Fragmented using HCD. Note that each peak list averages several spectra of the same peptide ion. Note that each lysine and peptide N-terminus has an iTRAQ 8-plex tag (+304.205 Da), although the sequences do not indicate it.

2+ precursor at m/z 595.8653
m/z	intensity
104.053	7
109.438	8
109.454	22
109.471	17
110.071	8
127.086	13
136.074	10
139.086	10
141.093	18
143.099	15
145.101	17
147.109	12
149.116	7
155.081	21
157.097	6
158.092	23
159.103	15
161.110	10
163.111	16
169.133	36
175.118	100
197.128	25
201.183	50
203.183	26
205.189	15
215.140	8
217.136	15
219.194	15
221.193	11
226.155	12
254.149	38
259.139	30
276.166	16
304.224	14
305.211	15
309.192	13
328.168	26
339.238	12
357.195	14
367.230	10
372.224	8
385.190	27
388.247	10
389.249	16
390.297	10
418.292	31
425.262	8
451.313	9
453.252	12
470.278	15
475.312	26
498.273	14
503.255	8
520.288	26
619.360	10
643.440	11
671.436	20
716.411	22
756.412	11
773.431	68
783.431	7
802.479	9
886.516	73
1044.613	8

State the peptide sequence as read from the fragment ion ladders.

Precursor at m/z 595.8653 and 2+, hence neutral mass 1189.716 Da.

Stepping through the y ions from the C-terminus, beginning from water plus a proton (19.018):
y1 175.118: +156.100 = R
y2 276.166: +101.048 = T
y3 389.249: +113.083 = L/I
y4 520.288: +131.039 = M
y5 619.360: +99.072 = V
y6 716.411: +97.051 = P
y7 773.431: +57.020 = G
MH+ exceeds the last y ion by 417.29, corresponding to L/I with the terminal +304.21

b series read N-terminus first; origin at a proton (1.007):
b1 418.292: +417.285 = L/I with the terminal +304.21
b2 475.312: +57.020 = G
b4 671.436: +196.124 = a gap that fits P + V (order open)
b5 802.479: +131.043 = M
From the final b ion to the full peptide (MH+, water subtracted): 370.23 = an unassigned stretch

matched_peptide = IGPVMITR; calculated_mass = 1189.716 Da. These steps cannot tell L from I.

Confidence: 99%
Fragment assignments:
* 104.053 = immonium M
* 158.092 = y1-17
* 175.118 = y1
* 254.149 = internal GPV
* 259.139 = y2-17
* 276.166 = y2
* 305.211 = tag ion
* 328.168 = internal PVM
* 372.224 = y3-17
* 385.190 = internal GPVM
* 389.249 = y3
* 390.297 = a1
* 418.292 = b1
* 475.312 = b2
* 520.288 = y4
* 619.360 = y5
* 643.440 = a4
* 671.436 = b4
* 716.411 = y6
* 756.412 = y7-17
* 773.431 = y7
* 802.479 = b5